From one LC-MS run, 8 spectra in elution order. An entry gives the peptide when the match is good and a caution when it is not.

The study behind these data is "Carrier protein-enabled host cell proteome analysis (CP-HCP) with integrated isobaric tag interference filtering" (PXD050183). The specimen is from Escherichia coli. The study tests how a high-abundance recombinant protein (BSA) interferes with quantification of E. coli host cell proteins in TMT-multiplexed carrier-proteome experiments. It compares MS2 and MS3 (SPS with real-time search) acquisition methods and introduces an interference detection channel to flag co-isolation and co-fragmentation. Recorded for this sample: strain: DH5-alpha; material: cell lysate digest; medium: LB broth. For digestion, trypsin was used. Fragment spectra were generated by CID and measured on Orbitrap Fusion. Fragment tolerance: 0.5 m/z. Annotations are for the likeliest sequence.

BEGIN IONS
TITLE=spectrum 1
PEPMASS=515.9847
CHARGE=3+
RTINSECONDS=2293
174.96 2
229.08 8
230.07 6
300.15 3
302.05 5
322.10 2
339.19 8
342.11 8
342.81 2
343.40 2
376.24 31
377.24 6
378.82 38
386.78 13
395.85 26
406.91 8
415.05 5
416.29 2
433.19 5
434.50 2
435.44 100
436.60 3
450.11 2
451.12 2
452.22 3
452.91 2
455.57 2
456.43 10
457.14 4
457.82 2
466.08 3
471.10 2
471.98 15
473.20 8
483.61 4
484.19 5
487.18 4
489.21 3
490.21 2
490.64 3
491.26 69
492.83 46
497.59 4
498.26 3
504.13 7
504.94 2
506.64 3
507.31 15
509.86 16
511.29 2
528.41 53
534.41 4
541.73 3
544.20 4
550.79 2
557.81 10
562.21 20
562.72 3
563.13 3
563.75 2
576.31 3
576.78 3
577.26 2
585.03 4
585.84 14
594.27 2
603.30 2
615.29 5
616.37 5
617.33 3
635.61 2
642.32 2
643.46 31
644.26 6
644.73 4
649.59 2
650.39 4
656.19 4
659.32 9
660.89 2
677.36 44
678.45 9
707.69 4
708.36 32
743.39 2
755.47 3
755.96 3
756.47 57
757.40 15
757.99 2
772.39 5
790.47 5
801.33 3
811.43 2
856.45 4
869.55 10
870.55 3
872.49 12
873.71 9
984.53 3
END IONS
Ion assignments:
m/z 376.24: y1 +K(tmt)
m/z 491.26: y2 +D
m/z 562.21: y3 +A
m/z 677.36: y4 +D
m/z 339.19: y4^2
m/z 790.47: y5 +I
m/z 395.85: y5^2
m/z 452.22: y6^2 +I
m/z 643.46: b5
m/z 756.47: b6 +I
m/z 378.82: b6^2
m/z 869.55: b7 +I
m/z 435.44: b7^2
m/z 984.53: b8 +D
m/z 492.83: b8^2
m/z 528.41: b9^2 +A
m/z 585.84: b10^2 +D
m/z 659.32: y4-18
m/z 386.78: y5-18^2
m/z 377.24: y1+i
m/z 678.45: y4+i
m/z 757.40: b6+i
m/z 870.55: b7+i
Best match: (tmt)-LGSGVIIDADK(tmt) - 0.99
Chemical formula: C63[13C]8H122N14[15N]2O21
Explained intensity: 63%
Cleavage: one end was not made by the enzyme

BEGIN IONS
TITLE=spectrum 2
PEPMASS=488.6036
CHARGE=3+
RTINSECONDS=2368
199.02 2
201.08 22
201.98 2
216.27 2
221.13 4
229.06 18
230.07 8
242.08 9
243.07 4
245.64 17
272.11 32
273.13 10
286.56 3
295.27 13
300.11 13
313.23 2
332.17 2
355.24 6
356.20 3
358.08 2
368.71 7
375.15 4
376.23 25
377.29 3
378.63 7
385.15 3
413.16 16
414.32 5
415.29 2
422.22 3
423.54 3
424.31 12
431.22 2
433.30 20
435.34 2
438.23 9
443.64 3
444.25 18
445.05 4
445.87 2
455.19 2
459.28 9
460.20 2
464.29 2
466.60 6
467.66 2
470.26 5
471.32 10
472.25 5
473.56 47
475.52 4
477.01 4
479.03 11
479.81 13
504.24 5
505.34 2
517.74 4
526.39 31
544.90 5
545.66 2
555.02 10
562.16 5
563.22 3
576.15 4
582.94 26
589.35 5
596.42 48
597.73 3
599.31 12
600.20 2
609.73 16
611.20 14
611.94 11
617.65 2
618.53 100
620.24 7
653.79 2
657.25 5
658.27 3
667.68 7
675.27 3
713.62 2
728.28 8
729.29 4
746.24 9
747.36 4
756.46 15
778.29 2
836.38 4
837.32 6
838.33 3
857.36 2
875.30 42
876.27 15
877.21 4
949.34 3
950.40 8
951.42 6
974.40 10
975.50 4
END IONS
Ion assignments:
m/z 376.23: y1 +K(tmt)
m/z 245.64: y2^2 +N
m/z 589.35: y3 +V
m/z 295.27: y3^2
m/z 433.30: y5^2 +EF
m/z 526.39: y7^2 +GE
m/z 582.94: y8^2 +L
m/z 618.53: y9^2 +A
m/z 229.06: b2 +DI
m/z 300.11: b3 +A
m/z 413.16: b4 +L
m/z 470.26: b5 +G
m/z 599.31: b6 +E
m/z 728.28: b7 +E
m/z 875.30: b8 +F
m/z 438.23: b8^2
m/z 974.40: b9 +V
m/z 424.31: y5-18^2
m/z 857.36: b8-18
m/z 201.08: a2
m/z 272.11: a3
m/z 377.29: y1+i
m/z 414.32: b4+i
m/z 600.20: b6+i
m/z 729.29: b7+i
m/z 876.27: b8+i
m/z 975.50: b9+i
Best match: DIALGEEFVNK(tmt) - 0.99
Chemical formula: C63[13C]4H107N14[15N]O21
Explained intensity: 51%

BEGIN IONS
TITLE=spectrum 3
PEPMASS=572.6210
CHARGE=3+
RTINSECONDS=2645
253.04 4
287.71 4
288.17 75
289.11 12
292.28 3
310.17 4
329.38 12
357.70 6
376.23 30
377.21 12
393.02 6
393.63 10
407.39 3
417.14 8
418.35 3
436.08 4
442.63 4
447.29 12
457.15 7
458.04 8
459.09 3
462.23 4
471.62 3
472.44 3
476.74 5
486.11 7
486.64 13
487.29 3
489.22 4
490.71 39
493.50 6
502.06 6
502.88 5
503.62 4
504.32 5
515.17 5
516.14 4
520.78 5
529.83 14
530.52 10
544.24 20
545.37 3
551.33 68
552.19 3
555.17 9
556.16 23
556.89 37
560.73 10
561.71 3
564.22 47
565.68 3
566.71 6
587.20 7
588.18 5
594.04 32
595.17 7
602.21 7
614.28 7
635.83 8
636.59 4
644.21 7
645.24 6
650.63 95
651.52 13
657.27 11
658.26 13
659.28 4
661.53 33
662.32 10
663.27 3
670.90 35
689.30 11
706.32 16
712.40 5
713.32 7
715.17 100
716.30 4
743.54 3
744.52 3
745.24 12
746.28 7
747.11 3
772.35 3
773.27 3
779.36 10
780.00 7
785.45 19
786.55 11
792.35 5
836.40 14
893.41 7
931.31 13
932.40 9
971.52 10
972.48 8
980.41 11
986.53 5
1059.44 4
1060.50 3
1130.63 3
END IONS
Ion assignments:
m/z 288.17: y3 +PGD
m/z 417.14: y4 +E
m/z 587.20: y6 +GI
m/z 658.26: y7 +A
m/z 745.24: y8 +S
m/z 931.31: y9 +W
m/z 1059.44: y10 +Q
m/z 544.24: b3 +(tmt)-ADQ
m/z 657.27: b4 +I
m/z 329.38: b4^2
m/z 785.45: b5 +Q
m/z 971.52: b6 +W
m/z 529.83: b7^2 +S
m/z 594.04: b9^2 +AG
m/z 650.63: b10^2 +I
m/z 715.17: b11^2 +E
m/z 556.16: b8-18^2
m/z 545.37: b3+i
m/z 659.28: y7+i
m/z 746.28: y8+i
m/z 786.55: b5+i
m/z 932.40: y9+i
m/z 972.48: b6+i
m/z 1060.50: y10+i
Best match: (tmt)-ADQIQWSAGIEPGD - 0.90
Chemical formula: C72[13C]4H115N18[15N]O26
Explained intensity: 42%
Cleavage: one end was not made by the enzyme

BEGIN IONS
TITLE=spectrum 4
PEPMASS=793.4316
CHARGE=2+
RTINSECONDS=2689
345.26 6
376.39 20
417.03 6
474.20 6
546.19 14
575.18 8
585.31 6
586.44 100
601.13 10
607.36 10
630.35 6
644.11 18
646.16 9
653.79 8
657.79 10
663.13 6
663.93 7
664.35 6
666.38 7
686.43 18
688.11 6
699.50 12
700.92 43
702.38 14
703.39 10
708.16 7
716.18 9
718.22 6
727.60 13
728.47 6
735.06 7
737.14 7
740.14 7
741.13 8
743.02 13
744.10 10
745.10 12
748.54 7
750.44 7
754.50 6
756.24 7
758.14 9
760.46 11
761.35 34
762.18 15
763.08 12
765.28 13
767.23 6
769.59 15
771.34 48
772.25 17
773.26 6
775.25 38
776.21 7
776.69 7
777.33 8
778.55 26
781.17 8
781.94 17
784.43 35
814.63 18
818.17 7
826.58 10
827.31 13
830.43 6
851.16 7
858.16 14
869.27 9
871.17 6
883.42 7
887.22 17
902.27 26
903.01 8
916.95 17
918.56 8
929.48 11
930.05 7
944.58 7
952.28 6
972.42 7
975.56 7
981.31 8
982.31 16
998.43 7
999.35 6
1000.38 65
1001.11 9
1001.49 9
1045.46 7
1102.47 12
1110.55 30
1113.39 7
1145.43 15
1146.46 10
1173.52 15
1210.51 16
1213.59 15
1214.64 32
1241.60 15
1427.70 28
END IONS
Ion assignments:
m/z 376.39: y1 +K(tmt)
m/z 586.44: y3 +PI
m/z 699.50: y4 +L
m/z 814.63: y5 +D
m/z 929.48: y6 +D
m/z 1173.52: y8 +DE
m/z 644.11: y9^2 +I
m/z 887.22: b8
m/z 1000.38: b9 +L
m/z 1210.51: b11 +PI
m/z 869.27: b8-18
m/z 982.31: b9-18
m/z 972.42: a9
m/z 784.43: prec-18^2
Best match: GEIIDEDDLPIK(tmt) - 0.99
Chemical formula: C67[13C]4H117N14[15N]O25
Explained intensity: 26%

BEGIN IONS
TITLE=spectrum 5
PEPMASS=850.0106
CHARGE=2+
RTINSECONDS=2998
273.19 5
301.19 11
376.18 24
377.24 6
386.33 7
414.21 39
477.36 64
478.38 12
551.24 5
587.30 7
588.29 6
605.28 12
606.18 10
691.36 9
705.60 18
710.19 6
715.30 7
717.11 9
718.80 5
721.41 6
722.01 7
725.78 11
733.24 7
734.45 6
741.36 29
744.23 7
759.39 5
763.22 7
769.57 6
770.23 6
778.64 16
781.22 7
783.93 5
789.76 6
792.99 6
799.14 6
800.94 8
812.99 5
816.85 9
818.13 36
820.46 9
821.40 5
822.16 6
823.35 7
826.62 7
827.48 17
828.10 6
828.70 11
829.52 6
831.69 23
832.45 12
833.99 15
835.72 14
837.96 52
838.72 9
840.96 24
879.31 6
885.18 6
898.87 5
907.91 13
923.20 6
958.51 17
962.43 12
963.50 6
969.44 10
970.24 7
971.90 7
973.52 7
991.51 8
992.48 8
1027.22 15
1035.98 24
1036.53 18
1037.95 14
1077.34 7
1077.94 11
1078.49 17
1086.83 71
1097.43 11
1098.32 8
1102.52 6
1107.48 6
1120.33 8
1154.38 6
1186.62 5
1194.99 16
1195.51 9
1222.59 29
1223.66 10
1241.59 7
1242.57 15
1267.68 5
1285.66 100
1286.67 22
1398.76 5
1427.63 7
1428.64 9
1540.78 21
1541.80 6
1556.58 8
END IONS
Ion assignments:
m/z 376.18: y1 +K(tmt)
m/z 477.36: y2 +T
m/z 691.36: y4 +VD
m/z 958.51: y7 +LPG
m/z 1285.66: y10 +PTE
m/z 1398.76: y11 +I
m/z 301.19: b1 +(tmt)-A
m/z 414.21: b2 +I
m/z 741.36: b5 +PTE
m/z 1107.48: b9
m/z 1222.59: b10 +D
m/z 827.48: y6-18
m/z 1267.68: y10-18
m/z 273.19: a1
m/z 386.33: a2
m/z 840.96: prec-18^2
m/z 377.24: y1+i
m/z 478.38: y2+i
m/z 1223.66: b10+i
m/z 1286.67: y10+i
Best match: (tmt)-AIPTELPGVDTK(tmt) - 0.99
Chemical formula: C71[13C]8H133N15[15N]2O23
Explained intensity: 34%
Cleavage: one end was not made by the enzyme

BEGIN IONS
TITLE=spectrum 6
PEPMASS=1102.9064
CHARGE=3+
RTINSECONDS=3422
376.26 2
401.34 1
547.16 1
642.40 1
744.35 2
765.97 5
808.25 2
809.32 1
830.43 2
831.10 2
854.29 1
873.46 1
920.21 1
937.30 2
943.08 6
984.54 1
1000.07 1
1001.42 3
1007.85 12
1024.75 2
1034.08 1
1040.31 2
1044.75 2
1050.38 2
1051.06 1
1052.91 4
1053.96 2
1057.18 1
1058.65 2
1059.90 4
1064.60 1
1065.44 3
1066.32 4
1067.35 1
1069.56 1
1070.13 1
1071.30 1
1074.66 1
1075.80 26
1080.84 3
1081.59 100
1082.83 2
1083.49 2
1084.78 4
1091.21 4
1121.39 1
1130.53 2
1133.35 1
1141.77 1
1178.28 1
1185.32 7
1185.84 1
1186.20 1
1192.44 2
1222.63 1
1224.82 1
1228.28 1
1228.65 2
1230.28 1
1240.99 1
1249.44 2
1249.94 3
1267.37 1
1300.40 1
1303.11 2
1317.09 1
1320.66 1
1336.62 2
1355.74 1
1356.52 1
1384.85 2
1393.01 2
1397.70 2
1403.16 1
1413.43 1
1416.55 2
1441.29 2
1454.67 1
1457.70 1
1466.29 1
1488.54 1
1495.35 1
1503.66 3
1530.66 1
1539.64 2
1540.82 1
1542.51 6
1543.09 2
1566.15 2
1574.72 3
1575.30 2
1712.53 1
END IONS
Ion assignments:
m/z 808.25: y5
m/z 937.30: y6 +E
m/z 1066.32: y7 +Q(deam)
m/z 1503.66: y24^2
m/z 1130.53: b9
m/z 765.97: b12^2 +ERD
m/z 943.08: b15^2 +QLL
m/z 1007.85: b16^2 +E
m/z 1185.32: b19^2 +NLQ(deam)
m/z 1249.94: b20^2 +E
m/z 809.32: y5+i
m/z 1067.35: y7+i
Best match: (tmt)-AVIESENSAERDQLLENLQ(deam)EGM(ox)EVK(tmt) - 0.30 or (tmt)-AVIESENSAERDQ(deam)LLENLQEGM(ox)EVK(tmt) - 0.25 or (tmt)-AVIESENSAERDQLLENLQEGM(ox)EVK(tmt) with an M+1 precursor - 0.25 or (tmt)-AVIESENSAERDQLLEN(deam)LQEGM(ox)EVK(tmt) - 0.15

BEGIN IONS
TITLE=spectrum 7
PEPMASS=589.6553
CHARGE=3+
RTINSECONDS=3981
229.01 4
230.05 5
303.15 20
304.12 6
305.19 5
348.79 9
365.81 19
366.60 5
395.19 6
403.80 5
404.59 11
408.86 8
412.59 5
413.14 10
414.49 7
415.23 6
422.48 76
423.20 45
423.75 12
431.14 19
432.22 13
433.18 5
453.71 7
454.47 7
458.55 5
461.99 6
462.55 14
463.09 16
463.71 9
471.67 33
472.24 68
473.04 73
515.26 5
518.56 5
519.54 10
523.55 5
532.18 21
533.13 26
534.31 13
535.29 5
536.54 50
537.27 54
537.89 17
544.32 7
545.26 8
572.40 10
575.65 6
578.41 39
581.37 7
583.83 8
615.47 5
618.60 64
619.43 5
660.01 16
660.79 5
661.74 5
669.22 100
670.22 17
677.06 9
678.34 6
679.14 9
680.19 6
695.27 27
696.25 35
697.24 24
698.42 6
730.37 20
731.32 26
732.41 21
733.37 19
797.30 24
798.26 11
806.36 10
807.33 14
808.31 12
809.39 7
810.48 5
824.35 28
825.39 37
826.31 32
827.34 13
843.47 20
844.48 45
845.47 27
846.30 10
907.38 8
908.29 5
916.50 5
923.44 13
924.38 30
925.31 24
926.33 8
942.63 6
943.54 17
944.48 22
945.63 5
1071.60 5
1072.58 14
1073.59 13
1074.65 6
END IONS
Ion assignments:
m/z 303.15: y2 +QR
m/z 431.14: y3 +Q
m/z 532.18: y4 +T
m/z 695.27: y5 +Y
m/z 824.35: y6 +E
m/z 923.44: y7 +V
m/z 544.32: b3 +(tmt)-VSQ
m/z 730.37: b4 +W
m/z 843.47: b5 +L
m/z 942.63: b6 +V
m/z 472.24: b6^2
m/z 1071.60: b7 +E
m/z 536.54: b7^2
m/z 825.39: b5-18
m/z 413.14: y3-18 or y6^2
Best match: (tmt)-VSQWLVEYTQQR with an M+1 precursor - 0.35 or (tmt)-VSQWLVEYTQQ(deam)R - 0.30 or (tmt)-VSQ(deam)WLVEYTQQR - 0.15 or (tmt)-VSQWLVEYTQ(deam)QR - 0.10

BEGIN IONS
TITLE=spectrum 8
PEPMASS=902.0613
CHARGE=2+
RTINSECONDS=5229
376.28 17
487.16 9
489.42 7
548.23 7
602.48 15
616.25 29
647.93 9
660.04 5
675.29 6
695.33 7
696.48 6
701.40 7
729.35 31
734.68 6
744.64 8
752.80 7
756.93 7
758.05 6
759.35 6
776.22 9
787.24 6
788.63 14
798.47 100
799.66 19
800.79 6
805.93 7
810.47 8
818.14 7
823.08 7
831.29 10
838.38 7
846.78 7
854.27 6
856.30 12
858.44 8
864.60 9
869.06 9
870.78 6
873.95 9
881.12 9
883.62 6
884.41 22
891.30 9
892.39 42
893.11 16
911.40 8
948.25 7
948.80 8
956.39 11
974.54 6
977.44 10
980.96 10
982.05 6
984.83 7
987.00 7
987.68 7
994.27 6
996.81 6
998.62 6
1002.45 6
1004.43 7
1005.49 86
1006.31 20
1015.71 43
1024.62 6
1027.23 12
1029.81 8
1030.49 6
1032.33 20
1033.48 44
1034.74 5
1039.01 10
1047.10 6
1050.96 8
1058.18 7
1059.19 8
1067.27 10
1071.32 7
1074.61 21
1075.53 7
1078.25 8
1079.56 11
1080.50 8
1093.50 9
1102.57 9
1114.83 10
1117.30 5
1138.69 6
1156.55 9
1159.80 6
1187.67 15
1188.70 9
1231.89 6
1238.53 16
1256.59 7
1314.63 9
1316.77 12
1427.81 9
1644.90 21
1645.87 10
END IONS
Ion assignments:
m/z 376.28: y1 +K(tmt)
m/z 489.42: y2 +I
m/z 602.48: y3 +L
m/z 798.47: y5 +PV
m/z 1074.61: y7 +YI
m/z 1187.67: y8 +I
m/z 1316.77: y9 +Q(deam)
m/z 487.16: b3 +(tmt)-GAE
m/z 616.25: b4 +Q(deam)
m/z 729.35: b5 +I
m/z 892.39: b6 +Y
m/z 1005.49: b7 +I
m/z 1102.57: b8 +P
m/z 1314.63: b10 +VL
m/z 1427.81: b11 +I
m/z 977.44: a7
m/z 893.11: prec-18^2
m/z 799.66: y5+i
m/z 1006.31: b7+i
m/z 1075.53: y7+i
m/z 1188.70: y8+i
Best match: (tmt)-GAEQ(deam)IYIPVLIK(tmt) - 0.99
Chemical formula: C80[13C]8H145N15[15N]2O22
Explained intensity: 41%